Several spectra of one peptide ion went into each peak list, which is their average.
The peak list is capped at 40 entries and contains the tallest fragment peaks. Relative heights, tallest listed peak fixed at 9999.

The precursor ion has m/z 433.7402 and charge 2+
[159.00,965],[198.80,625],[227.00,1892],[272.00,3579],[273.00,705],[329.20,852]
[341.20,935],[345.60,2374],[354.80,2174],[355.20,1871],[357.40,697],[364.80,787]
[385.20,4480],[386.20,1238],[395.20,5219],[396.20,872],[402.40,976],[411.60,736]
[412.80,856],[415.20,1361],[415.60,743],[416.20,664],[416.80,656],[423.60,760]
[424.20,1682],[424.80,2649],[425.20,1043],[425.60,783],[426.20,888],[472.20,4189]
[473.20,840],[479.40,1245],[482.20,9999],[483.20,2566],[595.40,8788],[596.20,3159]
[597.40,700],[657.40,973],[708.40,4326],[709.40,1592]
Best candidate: SAILSGYR [confident]
Modifications: none
Explained intensity: 66%
Interpreted peaks:
[159.00,965] (b2),[198.80,625] (none),[227.00,1892] (none),[272.00,3579] (b3),[273.00,705] (none),[329.20,852] (none)
[341.20,935] (none),[345.60,2374] (none),[354.80,2174] (y6++),[355.20,1871] (none),[357.40,697] (none),[364.80,787] (none)
[385.20,4480] (b4),[386.20,1238] (b4 M+1),[395.20,5219] (y3),[396.20,872] (y3 M+1),[402.40,976] (none),[411.60,736] (none)
[412.80,856] (none),[415.20,1361] (none),[415.60,743] (none),[416.20,664] (none),[416.80,656] (none),[423.60,760] (none)
[424.20,1682] (none),[424.80,2649] (p-H2O++),[425.20,1043] (none),[425.60,783] (none),[426.20,888] (none),[472.20,4189] (b5)
[473.20,840] (b5 M+1),[479.40,1245] (none),[482.20,9999] (y4),[483.20,2566] (y4 M+1),[595.40,8788] (y5),[596.20,3159] (none)
[597.40,700] (none),[657.40,973] (none),[708.40,4326] (y6),[709.40,1592] (y6 M+1)

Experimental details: Source species: Danio rerio. The peptide ions were fragmented by CID. Fragment masses are of low resolution, good to about 0.5 m/z.